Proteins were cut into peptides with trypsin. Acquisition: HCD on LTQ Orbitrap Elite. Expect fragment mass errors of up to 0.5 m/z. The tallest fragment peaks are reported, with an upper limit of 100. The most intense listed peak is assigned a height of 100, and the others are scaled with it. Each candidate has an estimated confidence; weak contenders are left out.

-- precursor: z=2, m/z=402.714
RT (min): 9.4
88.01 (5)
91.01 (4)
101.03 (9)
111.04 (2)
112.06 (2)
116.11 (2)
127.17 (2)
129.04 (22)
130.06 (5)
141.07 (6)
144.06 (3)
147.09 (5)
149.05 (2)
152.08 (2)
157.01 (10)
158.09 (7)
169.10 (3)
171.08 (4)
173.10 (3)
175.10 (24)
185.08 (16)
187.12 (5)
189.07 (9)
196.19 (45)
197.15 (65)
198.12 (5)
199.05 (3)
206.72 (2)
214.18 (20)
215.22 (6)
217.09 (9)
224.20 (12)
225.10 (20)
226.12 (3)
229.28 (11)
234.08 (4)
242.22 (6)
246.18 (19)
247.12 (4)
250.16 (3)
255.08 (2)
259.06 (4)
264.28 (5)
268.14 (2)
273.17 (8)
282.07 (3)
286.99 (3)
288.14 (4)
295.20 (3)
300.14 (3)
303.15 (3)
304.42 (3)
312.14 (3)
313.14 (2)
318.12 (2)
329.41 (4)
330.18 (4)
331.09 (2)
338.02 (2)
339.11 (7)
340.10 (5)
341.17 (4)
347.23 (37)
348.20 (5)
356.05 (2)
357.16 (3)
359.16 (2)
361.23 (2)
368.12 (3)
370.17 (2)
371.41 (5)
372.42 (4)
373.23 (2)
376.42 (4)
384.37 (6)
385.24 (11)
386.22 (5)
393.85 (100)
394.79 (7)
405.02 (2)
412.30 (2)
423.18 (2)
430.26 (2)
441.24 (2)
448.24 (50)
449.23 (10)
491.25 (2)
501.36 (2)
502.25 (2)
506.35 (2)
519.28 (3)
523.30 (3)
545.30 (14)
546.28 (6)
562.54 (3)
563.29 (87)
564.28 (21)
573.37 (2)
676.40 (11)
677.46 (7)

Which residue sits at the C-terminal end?
R, that is, arginine.

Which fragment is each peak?
  101.03 a1+
  175.10 y1+
  214.18 a2+
  224.20 b2-H2O+
  225.10 b2-NH3+
  242.22 b2+
  246.18 y2+
  273.17 y5-H2O++
  347.23 y3+
  357.16 b3+
  393.85 prec-H2O++
  441.24 b4-NH3+
  448.24 y4+
  449.23 y4+ M+1
  545.30 y5-H2O+
  563.29 y5+
  564.28 y5+ M+1
  676.40 y6+

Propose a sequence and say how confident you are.
QLDTTAR
P(correct): 90%
Other candidates: AGIDTTAR (5%)
The fragments do not clearly separate these candidates.